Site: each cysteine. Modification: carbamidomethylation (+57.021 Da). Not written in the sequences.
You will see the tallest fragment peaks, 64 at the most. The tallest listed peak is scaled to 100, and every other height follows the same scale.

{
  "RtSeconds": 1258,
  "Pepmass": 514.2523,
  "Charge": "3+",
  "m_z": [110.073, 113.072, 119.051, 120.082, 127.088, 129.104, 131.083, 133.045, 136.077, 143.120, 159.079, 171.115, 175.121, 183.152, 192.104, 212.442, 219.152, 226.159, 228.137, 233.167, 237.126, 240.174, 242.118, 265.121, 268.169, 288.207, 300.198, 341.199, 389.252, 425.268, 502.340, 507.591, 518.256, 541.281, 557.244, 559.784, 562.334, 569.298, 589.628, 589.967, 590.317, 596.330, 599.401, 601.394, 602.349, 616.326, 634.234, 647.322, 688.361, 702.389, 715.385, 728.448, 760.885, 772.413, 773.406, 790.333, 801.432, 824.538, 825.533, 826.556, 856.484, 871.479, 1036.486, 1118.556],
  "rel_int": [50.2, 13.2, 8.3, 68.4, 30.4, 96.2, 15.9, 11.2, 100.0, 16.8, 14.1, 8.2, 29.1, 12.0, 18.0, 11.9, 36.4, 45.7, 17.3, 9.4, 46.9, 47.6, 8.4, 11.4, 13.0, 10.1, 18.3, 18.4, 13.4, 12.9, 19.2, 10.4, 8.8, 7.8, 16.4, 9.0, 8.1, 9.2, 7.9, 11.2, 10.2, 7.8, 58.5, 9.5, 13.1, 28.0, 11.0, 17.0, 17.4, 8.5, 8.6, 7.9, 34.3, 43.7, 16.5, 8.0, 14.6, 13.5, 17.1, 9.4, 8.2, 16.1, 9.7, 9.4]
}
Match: GTTYSCVGVFQHGK, strong, 95%
Calculated mass: 1539.7140 Da; Mass error: +13.6 ppm; Share of listed intensity explained: 38%; Bonds covered: 7 of 13; Neutral mass: 1539.735 Da; Residues the ladder does not order: G1-T2, T3-Y4, S5-C6, F10-Q11, H12-K14
Labelled peaks: y3 at 341.199 | y5 at 616.326 | y6 at 715.385 | y7 at 772.413 | y8 at 871.479 | y10 at 1118.556 | y10²⁺ at 559.784 | b2 at 159.079 | y1-H2O at 129.104 | b3-H2O at 242.118 | a2 at 131.083 | immonium H at 110.073 | immonium F at 120.082 | immonium C(cam) at 133.045 | immonium Y at 136.077

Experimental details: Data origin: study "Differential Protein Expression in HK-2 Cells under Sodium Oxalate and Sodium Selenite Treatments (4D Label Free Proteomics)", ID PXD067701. Taxonomy: Homo sapiens. Experimental condition: strain: HK-2; material: cells. The peptides come from proteins digested with trypsin. For these measurements the instrument was Q Exactive and fragmentation was done by HCD.